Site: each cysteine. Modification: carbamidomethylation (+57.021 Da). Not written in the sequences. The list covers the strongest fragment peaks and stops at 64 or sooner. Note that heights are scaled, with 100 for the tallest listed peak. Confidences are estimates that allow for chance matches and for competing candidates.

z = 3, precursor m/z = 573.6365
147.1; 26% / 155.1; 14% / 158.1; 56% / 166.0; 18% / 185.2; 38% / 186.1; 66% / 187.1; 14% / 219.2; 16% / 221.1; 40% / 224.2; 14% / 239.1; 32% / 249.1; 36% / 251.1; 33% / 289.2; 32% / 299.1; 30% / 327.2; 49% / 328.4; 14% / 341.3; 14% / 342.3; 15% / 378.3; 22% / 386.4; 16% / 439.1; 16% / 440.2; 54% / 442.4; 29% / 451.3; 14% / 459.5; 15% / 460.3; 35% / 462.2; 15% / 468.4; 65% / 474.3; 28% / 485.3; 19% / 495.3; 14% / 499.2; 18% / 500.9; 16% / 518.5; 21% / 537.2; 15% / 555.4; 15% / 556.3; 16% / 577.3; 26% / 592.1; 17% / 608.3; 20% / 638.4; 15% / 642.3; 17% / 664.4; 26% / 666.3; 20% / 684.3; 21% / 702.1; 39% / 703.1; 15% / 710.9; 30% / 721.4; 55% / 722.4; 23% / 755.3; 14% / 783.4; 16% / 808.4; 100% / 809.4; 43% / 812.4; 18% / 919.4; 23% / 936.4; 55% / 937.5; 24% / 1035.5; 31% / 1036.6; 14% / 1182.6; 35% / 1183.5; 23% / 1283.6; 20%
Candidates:
1) NAIHTFVQSGSHLAAR(+10.01)	0.99
Modifications: a heavy SILAC label on R16
Chemical formula: C68[13C]6H117N21[15N]4O22
Intensity explained: 60%
Bond coverage: 13 of 15
Protein match: Catalase (CAT, P04040)
Location: 507-522
Protein's organism: Homo sapiens
Neutral mass: 1717.888 Da
Residues whose order the peaks leave open: N1-A2
Peak labels:
y1: 185.2
y3: 327.2
y4: 440.2
y5: 577.3
y5 2+: 289.2
y6: 664.4
y7: 721.4
y8: 808.4
y9: 936.4
y10: 1035.5
y10 2+: 518.5
y11: 1182.6
y11 2+: 592.1
y12: 1283.6
y12 2+: 642.3
y13 2+: 710.9
y13 3+: 474.3
b2: 186.1
b3: 299.1
b5: 537.2
b6: 684.3
b7: 783.4
y2-NH3: 239.1
y9-NH3: 919.4
b6-H2O: 666.3
a2: 158.1
y7 isotope: 722.4
y8 isotope: 809.4
y9 isotope: 937.5
y10 isotope: 1036.6
y11 isotope: 1183.5

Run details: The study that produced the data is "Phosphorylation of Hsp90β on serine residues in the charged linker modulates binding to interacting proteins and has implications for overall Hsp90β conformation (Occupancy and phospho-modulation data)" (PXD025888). Organism: Homo sapiens. What were the spectra measured on? Orbitrap Fusion. Fragment masses are of low resolution, good to about 0.5 m/z.